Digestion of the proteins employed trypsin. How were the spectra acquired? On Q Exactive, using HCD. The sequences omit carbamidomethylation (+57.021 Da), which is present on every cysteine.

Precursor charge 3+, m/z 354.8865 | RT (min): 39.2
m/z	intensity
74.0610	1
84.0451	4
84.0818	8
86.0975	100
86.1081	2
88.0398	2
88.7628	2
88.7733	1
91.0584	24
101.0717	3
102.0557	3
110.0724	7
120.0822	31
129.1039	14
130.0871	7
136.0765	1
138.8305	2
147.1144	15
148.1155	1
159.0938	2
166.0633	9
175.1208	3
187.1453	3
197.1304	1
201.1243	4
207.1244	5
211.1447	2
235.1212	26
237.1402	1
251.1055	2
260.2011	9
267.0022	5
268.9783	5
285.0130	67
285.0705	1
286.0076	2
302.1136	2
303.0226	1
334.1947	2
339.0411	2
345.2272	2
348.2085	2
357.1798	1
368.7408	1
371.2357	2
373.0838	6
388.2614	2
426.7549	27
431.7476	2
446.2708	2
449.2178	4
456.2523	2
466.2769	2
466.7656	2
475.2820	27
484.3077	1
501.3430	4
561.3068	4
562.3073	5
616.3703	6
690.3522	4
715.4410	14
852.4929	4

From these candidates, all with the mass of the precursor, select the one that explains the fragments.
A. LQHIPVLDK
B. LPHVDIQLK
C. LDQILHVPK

LPHVDIQLK, labeled B. Looking at matched b and y ions, we get 3 for A, 13 for B and 4 for C.

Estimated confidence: 99%
Annotation: 74.0610 y1++; 84.0451 immonium Q-NH3; 84.0818 immonium K-NH3; 86.0975 immonium L/I; 88.0398 immonium D; 101.0717 immonium Q; 110.0724 immonium H; 129.1039 y1-H2O+; 130.0871 y1-NH3+; 147.1144 y1+; 207.1244 int(PH-CO); 211.1447 b2+; 235.1212 int(PH); 260.2011 y2+; 348.2085 b3+; 357.1798 int(DIQ); 371.2357 y3-NH3+; 388.2614 y3+; 426.7549 y7++; 449.2178 int(PHVD); 456.2523 int(VDIQ); 466.2769 y8-H2O++; 466.7656 y8-NH3++; 475.2820 y8++; 484.3077 y4-NH3+; 501.3430 y4+; 562.3073 b5+; 616.3703 y5+; 715.4410 y6+; 852.4929 y7+